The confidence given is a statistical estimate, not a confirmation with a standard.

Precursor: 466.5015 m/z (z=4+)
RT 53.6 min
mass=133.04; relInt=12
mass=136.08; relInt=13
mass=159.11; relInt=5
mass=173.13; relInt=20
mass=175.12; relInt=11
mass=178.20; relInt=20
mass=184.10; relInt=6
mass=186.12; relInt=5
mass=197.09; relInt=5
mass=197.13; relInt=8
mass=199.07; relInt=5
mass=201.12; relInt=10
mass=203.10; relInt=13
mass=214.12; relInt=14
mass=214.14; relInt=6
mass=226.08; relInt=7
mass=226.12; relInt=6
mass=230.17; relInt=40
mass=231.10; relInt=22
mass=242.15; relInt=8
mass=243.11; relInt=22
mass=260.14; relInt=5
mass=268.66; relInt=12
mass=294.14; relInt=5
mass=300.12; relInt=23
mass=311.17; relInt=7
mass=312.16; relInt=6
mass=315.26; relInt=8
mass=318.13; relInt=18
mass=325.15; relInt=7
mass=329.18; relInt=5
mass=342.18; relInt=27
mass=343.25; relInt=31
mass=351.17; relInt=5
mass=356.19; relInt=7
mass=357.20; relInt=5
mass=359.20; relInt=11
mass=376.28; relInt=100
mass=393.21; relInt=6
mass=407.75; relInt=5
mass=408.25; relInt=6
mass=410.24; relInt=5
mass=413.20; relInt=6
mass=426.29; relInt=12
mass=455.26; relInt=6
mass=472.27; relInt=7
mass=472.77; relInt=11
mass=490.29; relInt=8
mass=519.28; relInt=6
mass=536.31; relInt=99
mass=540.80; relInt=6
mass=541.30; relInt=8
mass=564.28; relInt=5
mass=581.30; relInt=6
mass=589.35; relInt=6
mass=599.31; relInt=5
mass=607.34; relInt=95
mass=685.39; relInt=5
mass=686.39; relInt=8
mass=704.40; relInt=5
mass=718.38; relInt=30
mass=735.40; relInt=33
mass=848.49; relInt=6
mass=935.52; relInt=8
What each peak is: 376.28 is y1+ +K(tmt), 536.31 is y2+ +C(cam), 268.66 is y2++, 607.34 is y3+ +A, 735.40 is y4+ +Q, 848.49 is y5+ +L, 935.52 is y6+ +S, 214.12 is b2+ +VN, 342.18 is b3+ +Q, 455.26 is b4+ +I, 599.31 is b6+ +GS, 519.28 is y2-NH3+, 260.14 is y2-NH3++, 718.38 is y4-NH3+, 197.09 is b2-NH3+, 325.15 is b3-NH3+, 581.30 is b6-H2O+, 186.12 is a2+, 173.13 is VT-CO internal, 201.12 is VT internal, 203.10 is TE-CO internal, 231.10 is TE internal, 242.15 is QI internal, 243.11 is NQ internal, 300.12 is TES-H2O internal, 311.17 is SLQ-H2O internal, 318.13 is TES internal, 329.18 is SLQ internal, 356.19 is NQI internal, 133.04 is Imm-C(cam), 230.17 is tag ion
Suggested sequence: VNQIGSVTESLQAC(cam)K(tmt), probability 70%; else VNQIGSVTESIQAC(cam)K(tmt), probability 30%

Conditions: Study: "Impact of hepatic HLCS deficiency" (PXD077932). The sample was prepared from Mus musculus. Digestion of the proteins employed trypsin. Tandem mass spectra were obtained on Orbitrap Fusion Lumos by means of HCD fragmentation.